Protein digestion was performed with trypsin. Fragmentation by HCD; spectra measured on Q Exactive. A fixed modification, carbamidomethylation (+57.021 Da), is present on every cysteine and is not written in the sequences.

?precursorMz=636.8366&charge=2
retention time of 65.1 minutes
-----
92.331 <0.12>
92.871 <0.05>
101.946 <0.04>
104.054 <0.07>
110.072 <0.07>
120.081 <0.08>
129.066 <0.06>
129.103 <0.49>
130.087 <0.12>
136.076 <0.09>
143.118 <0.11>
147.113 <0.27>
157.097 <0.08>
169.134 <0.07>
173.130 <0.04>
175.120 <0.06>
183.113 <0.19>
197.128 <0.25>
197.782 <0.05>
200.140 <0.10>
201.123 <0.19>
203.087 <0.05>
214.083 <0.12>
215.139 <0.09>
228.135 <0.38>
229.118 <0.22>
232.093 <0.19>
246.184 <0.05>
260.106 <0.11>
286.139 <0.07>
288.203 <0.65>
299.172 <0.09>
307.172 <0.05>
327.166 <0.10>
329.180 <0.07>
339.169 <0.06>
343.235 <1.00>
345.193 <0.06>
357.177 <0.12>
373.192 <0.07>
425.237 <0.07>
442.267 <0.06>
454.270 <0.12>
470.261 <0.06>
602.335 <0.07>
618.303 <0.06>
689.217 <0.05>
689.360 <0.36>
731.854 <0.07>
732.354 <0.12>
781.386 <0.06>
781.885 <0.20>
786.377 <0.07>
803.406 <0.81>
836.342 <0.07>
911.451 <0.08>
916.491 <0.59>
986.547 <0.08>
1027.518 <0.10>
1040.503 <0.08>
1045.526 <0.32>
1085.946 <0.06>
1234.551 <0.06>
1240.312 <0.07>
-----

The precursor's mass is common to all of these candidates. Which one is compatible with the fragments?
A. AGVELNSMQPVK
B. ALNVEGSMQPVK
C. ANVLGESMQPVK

Select A (AGVELNSMQPVK). b and y ion matches: 13 for A, 7 for B and 6 for C.

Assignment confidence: 99%
Explained peaks: 343.235 y3 | 803.406 y7 | 916.491 y8 | 129.103 y1-H2O | 228.135 b3 | 689.360 y6 | 1045.526 y9 | 147.113 y1 | 197.128 int. PV | 229.118 int. VE | 201.123 int. VE-CO | 454.270 y4-NH3 | 130.087 y1-NH3 | 357.177 b4 | 260.106 int. MQ | 200.140 a3 | 1027.518 y9-H2O | 157.097 int. GV | 104.054 imm. M | 786.377 y7-NH3 | 602.335 y5 | 286.139 int. GVE | 329.180 a4 | 169.134 int. PV-CO | 129.066 b2 | 470.261 b5 | 339.169 b4-H2O | 345.193 y6++ | 442.267 a5 | 246.184 y2